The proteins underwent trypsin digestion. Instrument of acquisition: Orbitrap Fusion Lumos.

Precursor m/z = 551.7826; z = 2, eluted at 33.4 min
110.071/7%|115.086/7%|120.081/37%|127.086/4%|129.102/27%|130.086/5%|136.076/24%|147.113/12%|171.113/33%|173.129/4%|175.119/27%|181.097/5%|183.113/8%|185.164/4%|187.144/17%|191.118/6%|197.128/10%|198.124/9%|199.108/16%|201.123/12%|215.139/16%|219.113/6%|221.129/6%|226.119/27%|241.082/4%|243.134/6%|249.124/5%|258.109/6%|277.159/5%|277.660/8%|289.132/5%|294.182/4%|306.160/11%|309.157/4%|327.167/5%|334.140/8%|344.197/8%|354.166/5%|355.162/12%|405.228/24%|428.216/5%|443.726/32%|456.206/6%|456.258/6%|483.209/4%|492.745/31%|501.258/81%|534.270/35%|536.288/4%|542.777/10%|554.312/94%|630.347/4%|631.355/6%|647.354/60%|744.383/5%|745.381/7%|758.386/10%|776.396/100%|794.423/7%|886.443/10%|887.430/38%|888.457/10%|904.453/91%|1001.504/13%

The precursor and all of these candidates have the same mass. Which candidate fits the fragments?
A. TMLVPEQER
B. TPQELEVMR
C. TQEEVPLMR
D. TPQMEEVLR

B
b and y ion matches: 3 for A, 12 for B, 4 for C and 7 for D.

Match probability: 99%
Identified fragments:
ion	m/z
y1	175.119
y2	306.160
y3	405.228
y4	534.270
y5	647.354
y6	776.396
y7	904.453
y8	1001.504
y8(2+)	501.258
b2	199.108
b3	327.167
b4	456.206
y2-NH3	289.132
y6-H2O	758.386
y7-H2O	886.443
y7-NH3	887.430
y7-H2O(2+)	443.726
y8-NH3(2+)	492.745
b2-H2O	181.097
b3-H2O	309.157
a2	171.113
a4	428.216
prec-H2O(2+)	542.777
internal PQ-CO	198.124
internal EL-CO	215.139
internal PQ	226.119
internal EL	243.134
internal QE	258.109
internal PQE	355.162